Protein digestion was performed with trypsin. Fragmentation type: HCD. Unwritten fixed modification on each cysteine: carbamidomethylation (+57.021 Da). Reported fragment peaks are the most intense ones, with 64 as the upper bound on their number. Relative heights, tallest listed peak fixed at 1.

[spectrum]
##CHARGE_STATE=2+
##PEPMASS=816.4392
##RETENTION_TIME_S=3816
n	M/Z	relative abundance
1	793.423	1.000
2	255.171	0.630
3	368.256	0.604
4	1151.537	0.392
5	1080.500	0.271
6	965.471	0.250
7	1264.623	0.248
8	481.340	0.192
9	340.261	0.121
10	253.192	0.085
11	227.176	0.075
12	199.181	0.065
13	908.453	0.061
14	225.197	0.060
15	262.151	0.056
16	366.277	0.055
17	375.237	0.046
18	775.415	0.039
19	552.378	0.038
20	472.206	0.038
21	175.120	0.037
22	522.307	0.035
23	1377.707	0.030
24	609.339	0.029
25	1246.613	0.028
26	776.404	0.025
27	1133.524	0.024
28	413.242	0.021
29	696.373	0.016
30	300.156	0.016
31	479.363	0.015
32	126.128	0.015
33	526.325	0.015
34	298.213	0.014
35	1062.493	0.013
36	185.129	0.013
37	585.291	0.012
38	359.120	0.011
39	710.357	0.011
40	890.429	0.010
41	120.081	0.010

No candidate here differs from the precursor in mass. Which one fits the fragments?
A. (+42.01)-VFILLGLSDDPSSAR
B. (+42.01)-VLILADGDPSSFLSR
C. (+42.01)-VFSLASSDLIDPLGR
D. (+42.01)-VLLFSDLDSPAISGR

Answer: B
b and y ion matches: 1 for A, 17 for B, 1 for C and 5 for D.

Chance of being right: 99%
Fragment matches: 793.423 is y7; 255.171 is b2; 368.256 is b3; 1151.537 is y11; 1080.500 is y10; 965.471 is y9; 1264.623 is y12; 481.340 is b4; 340.261 is a3; 227.176 is a2; 908.453 is y8; 262.151 is y2; 375.237 is y3; 775.415 is y7-18; 552.378 is b5; 175.120 is y1; 522.307 is y4; 1377.707 is y13; 609.339 is y5; 1246.613 is y12-18; 776.404 is y7-17; 1133.524 is y11-18; 413.242 is ILAD internal; 696.373 is y6; 300.156 is LAD internal; 298.213 is ILA internal; 1062.493 is y10-18; 185.129 is LA internal; 359.120 is ADGD internal; 120.081 is immonium F